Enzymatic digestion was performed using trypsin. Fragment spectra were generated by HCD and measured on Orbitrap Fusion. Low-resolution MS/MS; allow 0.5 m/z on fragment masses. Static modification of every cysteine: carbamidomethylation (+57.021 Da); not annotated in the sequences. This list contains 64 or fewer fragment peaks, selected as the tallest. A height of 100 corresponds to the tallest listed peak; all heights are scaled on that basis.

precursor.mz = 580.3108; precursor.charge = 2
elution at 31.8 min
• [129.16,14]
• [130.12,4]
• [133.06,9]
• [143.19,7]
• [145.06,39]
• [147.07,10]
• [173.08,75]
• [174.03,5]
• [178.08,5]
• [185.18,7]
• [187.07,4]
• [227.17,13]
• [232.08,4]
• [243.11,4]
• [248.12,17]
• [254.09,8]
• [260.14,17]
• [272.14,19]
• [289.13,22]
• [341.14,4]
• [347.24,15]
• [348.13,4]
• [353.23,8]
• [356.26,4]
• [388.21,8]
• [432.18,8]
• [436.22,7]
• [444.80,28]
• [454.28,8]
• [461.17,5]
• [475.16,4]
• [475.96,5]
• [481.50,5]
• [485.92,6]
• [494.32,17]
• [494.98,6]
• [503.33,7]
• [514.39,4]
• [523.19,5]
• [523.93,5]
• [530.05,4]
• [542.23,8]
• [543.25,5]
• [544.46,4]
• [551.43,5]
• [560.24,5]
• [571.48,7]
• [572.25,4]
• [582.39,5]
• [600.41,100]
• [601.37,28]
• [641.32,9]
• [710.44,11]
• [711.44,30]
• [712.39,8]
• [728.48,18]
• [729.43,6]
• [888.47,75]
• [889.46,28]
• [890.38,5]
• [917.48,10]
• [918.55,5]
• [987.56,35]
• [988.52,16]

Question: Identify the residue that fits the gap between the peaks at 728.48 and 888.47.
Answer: Here the gap is 159.99, a match for cysteine (C) with carbamidomethylation with its residue mass of 160.03.

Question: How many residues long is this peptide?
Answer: Peptide length = 11 residues.

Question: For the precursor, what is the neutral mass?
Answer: 1158.607 Da, the result of (m/z minus 1.00728) times 2.

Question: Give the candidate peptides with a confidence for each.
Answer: TAVCQPGVVTK, 0.99

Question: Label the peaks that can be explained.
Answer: y1 = 147.07, y2 = 248.12, y3 = 347.24, y5 = 503.33, y6 = 600.41, y7 = 728.48, y8 = 888.47, y8²⁺ = 444.80, y9 = 987.56, y9²⁺ = 494.32, b2 = 173.08, b3 = 272.14, b4 = 432.18, b5 = 560.24, y1-H2O = 129.16, y6-H2O = 582.39, y7-H2O = 710.44, y7-NH3 = 711.44, b3-H2O = 254.09, b5-H2O = 542.23, a2 = 145.06, prec-H2O²⁺ = 571.48, y6+i = 601.37, y7-NH3+i = 712.39, y7+i = 729.43, y8+i = 889.46, y9+i = 988.52

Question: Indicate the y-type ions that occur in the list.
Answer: y1, y2, y3, y5, y6, y7, y8 and y9.

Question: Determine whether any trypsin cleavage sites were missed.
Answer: The peptide contains none.

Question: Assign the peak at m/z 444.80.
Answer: m/z 444.80 = y8²⁺; the last 8 residues (CQPGVVTK), charge 2+.

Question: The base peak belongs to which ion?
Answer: That peak, m/z 600.41, is y6: the last 6 residues (PGVVTK), charge 1+.